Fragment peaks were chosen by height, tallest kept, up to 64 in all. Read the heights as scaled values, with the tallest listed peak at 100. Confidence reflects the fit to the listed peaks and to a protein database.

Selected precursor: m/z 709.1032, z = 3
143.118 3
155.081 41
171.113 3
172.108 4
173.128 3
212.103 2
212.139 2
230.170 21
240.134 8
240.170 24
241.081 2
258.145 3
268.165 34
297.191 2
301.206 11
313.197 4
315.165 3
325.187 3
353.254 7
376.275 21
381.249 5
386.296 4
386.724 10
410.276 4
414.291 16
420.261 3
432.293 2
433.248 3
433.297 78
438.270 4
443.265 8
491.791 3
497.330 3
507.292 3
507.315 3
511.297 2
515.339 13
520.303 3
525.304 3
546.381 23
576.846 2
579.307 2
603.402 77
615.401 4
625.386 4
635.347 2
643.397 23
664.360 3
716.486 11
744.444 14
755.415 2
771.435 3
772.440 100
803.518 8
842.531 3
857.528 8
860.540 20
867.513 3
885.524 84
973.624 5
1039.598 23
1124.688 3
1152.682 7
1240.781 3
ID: (+229.16)-AITQELPGLLGSLGLGK(+229.16)
Reliability: very high, 99%
Mods: a TMT 6/10/11-plex tag on the N-terminus and a TMT 6/10/11-plex tag on K17
Error: -2.2 ppm
Share of listed intensity explained: 86%
From protein: Sarcalumenin (SRL, F6WRB4)
Protein positions: 793-809
Organism: Equus caballus
Order not shown by the fragments: P7-G8
Ions assigned:
- b5, 772.440
- b6, 885.524
- y2, 433.297
- y4, 603.402
- internal PG, 155.081
- internal LPG, 268.165
- b4, 643.397
- y3, 546.381
- b8, 1039.598
- whole tag, 230.170
- y1, 376.275
- y7, 860.540
- b2, 414.291
- a5, 744.444
- b3, 515.339
- b1, 301.206
- y5, 716.486
- a6, 857.528
- internal LGS-H2O, 240.134
- y6, 803.518
- b9, 1152.682
- internal LPGL, 381.249
- y8, 973.624
- a4, 615.401
- b4-H2O, 625.386
- a2, 386.296
- internal PGLLG, 438.270
- internal LGS, 258.145
- b6-H2O, 867.513
- internal GL, 171.113
- b3-H2O, 497.330
- y7-H2O, 842.531
- internal PGLLGS, 525.304
- internal GL-CO, 143.118
- a9, 1124.688
- y11, 1240.781
- internal GSLG, 315.165
- b5-NH3, 755.415

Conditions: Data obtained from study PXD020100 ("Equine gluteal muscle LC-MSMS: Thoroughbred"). Sample organism: Equus caballus. The study asks which muscle proteins and pathways underlie susceptibility to recurrent exertional rhabdomyolysis in Thoroughbred racehorses. Gluteus medius biopsies from race-trained mares taken after exercise were compared between healthy controls and RER-susceptible horses (between episodes) by TMT-labelled quantitative proteomics; dantrolene-treated susceptible horses were studied by RNA-seq. The single deposited run is a merged TMT11 multiplex containing all samples. Recorded for this sample: strain: Thoroughbred; material: gluteus medius muscle; mixed groups: 5 RER-susceptible and 5 control horses in one TMT11 multiplex. The proteins underwent trypsin digestion. What were the spectra measured on? Q Exactive HF.